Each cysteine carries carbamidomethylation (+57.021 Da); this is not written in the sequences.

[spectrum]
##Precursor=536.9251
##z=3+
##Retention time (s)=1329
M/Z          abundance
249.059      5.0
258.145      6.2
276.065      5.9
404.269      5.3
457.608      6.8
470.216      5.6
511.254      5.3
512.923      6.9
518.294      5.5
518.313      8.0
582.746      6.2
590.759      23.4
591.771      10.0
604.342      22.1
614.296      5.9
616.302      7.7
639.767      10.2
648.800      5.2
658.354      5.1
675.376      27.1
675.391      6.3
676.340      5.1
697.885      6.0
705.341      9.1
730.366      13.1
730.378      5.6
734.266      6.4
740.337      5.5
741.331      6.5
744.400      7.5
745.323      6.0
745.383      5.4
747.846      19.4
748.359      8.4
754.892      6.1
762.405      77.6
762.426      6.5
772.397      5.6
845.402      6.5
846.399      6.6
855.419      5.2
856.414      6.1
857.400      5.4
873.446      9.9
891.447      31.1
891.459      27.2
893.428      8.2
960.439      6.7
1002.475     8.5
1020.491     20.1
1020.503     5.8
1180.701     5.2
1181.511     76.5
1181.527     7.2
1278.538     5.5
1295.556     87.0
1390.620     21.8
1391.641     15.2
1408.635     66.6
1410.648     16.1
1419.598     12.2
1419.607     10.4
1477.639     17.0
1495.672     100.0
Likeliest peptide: ISLNCEESASNKQK as its M+1 isotope - toss-up; or ISLN(deam)CEESASNKQK - long shot
A deamidated peptide is hard to tell from a heavier isotope of the unmodified one.
Observed mass: 1607.753 Da (M+1 peak)
Identified fragments for the first candidate: 258.145 y2-NH3, 590.759 y10 2+, 604.342 y5, 658.354 y6-NH3, 675.376 y6, 744.400 y7-H2O, 745.383 y7-NH3, 747.846 y13 2+, 762.405 y7, 873.446 y8-H2O, 891.447 y8, 1002.475 y9-H2O, 1020.491 y9, 1390.620 y12-NH3, 1477.639 y13-NH3

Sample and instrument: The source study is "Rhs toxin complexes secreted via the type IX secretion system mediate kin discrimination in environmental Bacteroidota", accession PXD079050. The sample was sourced from Chryseobacterium nematophagum. The sample: material: culture supernatant (secreted proteins); genotype: wild type; time: overnight culture; extract: TCA precipitation. Enzyme used for proteolysis: trypsin. The data come from timsTOF HT.